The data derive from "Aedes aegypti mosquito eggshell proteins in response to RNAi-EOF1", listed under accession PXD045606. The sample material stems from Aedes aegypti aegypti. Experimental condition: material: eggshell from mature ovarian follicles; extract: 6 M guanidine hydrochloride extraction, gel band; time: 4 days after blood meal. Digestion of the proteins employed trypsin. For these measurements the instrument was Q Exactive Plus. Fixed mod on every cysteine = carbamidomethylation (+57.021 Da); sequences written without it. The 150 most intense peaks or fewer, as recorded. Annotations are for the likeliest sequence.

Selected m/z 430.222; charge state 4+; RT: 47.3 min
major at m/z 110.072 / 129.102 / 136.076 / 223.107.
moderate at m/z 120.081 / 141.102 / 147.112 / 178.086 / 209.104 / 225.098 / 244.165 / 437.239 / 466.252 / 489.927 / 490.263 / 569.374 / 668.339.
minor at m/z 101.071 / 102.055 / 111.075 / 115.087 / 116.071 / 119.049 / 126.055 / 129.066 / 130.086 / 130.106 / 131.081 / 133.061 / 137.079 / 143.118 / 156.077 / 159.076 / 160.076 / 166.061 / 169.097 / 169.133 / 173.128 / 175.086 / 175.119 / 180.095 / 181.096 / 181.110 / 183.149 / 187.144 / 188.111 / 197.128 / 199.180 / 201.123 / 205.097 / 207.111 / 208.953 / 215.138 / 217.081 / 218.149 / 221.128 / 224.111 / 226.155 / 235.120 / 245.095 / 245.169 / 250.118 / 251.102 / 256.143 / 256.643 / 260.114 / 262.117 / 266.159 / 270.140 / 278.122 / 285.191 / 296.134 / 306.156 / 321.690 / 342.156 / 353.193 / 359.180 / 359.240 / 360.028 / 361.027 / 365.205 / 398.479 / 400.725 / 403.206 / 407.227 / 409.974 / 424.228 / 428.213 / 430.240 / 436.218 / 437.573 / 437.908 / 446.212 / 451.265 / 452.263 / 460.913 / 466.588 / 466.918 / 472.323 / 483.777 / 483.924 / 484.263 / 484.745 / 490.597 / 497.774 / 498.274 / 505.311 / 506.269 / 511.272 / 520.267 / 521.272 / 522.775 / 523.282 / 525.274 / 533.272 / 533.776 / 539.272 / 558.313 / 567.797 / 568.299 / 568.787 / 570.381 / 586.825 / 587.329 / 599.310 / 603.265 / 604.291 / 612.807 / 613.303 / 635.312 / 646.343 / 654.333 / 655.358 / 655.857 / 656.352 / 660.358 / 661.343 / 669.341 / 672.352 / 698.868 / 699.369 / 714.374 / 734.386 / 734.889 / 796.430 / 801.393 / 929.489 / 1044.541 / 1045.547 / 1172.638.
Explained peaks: 223.107 = a2, 110.072 = imm. H, 136.076 = imm. Y, 129.102 = y1-H2O, 120.081 = imm. F, 244.165 = y2, 490.263 = y12^3 iso1, 489.927 = y12^3, 147.112 = y1, 668.339 = y5, 225.098 = int(SH), 437.239 = y10^3, 466.252 = y11^3, 130.086 = y1-NH3, 224.111 = a2 iso1, 586.825 = y9^2, 521.272 = y4, 226.155 = y2-H2O, 137.079 = imm. Y iso1, 655.358 = y10^2, 251.102 = b2, 698.868 = y11^2, 266.159 = int(HK), 437.573 = y10^3 iso1, 111.075 = imm. H iso1, 131.081 = int(AS-CO), 669.341 = y5 iso1, 699.369 = y11^2 iso1, 466.588 = y11^3 iso1, 646.343 = y10-H2O^2, 587.329 = y9^2 iso1, 159.076 = int(AS), 245.169 = y2 iso1, 407.227 = y3, 796.430 = y6, 522.775 = y8^2, 466.918 = y11^3 iso2, 262.117 = int(FN), 734.386 = y12^2, 296.134 = int(ASH), 734.889 = y12^2 iso1, 523.282 = y8^2 iso1, 1045.547 = y8 iso1, 278.122 = int(ASH-H2O), 424.228 = int(ASHK), 1044.541 = y8, 655.857 = y10^2 iso1, 437.908 = y10^3 iso2, 490.597 = y12^3 iso2, 505.311 = int(KTFK), 130.106 = y1-H2O iso1, 353.193 = int(SHK), 1172.638 = y9, 599.310 = b10^2
Best hit: SYASHKTFKFNYPK
Match probability: 0.99
Modifications: none
Formula: C82H116N20O21
Explained intensity: 63%
Bond coverage: 11 of 13
Observed mass: 1716.859 Da
Stretches of unproven order: S1-Y2, T7-F8